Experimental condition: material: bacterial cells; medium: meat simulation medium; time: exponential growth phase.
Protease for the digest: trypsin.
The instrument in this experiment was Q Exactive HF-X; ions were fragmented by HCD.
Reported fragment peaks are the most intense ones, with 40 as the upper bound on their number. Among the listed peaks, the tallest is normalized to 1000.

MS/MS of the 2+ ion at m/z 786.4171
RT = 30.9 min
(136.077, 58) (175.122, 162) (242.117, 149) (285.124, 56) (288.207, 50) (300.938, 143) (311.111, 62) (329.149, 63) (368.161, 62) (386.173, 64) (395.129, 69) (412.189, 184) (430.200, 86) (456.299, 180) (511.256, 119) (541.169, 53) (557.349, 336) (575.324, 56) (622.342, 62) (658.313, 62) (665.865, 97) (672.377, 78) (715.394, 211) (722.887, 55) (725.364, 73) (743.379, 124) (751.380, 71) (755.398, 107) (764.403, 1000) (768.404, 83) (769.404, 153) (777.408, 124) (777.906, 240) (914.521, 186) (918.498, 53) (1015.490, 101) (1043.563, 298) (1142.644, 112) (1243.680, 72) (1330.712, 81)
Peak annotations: 175.122 -> y1, 242.117 -> b2, 288.207 -> y2, 329.149 -> b3, 412.189 -> b4-H2O, 430.200 -> b4, 456.299 -> y4, 511.256 -> b5-H2O, 557.349 -> y5, 622.342 -> y11++, 658.313 -> b6, 665.865 -> y12++, 672.377 -> y6, 722.887 -> y13++, 768.404 -> b7-H2O, 769.404 -> y7-NH3, 777.408 -> parent-H2O++, 777.906 -> parent-NH3++, 914.521 -> y8, 1015.490 -> b9, 1043.563 -> y9, 1142.644 -> y10, 1243.680 -> y11, 1330.712 -> y12
Rank 1: (+26.02)-TNSTVEKNDTPAIR (80%)
Precursor neutral mass: 1570.820 Da